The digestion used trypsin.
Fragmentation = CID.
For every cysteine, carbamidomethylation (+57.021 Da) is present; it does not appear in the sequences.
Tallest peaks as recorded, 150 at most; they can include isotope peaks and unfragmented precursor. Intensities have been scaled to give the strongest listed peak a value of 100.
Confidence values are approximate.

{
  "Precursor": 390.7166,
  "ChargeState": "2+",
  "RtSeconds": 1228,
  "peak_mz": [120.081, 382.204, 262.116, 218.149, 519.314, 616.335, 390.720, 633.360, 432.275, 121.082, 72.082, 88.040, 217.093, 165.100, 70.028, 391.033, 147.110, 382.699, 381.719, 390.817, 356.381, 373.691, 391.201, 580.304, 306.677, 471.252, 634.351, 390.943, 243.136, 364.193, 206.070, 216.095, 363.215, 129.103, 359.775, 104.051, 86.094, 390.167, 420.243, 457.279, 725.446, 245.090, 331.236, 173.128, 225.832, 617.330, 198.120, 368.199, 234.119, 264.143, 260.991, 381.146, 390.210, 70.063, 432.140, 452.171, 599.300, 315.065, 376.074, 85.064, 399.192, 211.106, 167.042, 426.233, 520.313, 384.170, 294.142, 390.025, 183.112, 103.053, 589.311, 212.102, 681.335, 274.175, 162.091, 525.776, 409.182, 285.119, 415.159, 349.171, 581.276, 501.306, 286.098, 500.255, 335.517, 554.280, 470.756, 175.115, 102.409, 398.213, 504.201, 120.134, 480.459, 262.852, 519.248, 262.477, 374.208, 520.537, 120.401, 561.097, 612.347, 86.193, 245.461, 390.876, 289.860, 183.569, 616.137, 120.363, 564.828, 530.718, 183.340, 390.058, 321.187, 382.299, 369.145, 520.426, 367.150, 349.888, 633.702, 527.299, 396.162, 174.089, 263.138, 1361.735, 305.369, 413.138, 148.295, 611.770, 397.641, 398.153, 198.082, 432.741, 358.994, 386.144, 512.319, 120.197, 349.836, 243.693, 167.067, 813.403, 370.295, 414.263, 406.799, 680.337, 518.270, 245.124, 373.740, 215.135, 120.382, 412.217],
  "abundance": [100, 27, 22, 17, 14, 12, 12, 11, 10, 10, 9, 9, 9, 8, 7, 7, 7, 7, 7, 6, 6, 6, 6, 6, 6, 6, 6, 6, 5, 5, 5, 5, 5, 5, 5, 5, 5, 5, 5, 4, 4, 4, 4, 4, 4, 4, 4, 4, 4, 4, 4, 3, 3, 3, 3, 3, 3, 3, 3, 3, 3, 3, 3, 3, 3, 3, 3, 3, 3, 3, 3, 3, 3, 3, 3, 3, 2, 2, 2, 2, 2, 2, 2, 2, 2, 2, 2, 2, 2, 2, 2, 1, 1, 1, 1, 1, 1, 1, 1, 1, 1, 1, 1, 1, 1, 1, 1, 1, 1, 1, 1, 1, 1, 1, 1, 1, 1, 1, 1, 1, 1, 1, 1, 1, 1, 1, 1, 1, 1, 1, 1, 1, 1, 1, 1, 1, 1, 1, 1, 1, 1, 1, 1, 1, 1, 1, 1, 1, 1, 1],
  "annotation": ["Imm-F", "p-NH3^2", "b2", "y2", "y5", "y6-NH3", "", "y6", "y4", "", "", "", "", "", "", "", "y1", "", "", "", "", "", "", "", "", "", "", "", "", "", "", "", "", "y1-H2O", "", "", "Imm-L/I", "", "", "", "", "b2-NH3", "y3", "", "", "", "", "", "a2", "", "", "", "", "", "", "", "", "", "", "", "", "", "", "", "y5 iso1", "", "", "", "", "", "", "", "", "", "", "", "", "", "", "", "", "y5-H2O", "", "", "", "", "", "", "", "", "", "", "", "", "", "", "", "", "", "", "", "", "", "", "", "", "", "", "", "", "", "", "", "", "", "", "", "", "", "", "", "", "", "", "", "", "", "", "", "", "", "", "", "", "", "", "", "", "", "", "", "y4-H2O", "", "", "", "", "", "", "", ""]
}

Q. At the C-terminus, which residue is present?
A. Lysine, written K.

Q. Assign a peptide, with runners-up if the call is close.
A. FNSTIAK
Estimated confidence: very strong, 99%
Could also be: none found

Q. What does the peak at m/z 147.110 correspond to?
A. The peak at m/z 147.110 belongs to y1, i.e. the last residue (K), charge 1+.

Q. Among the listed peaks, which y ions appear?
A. y1, y2, y3, y4, y5 and y6.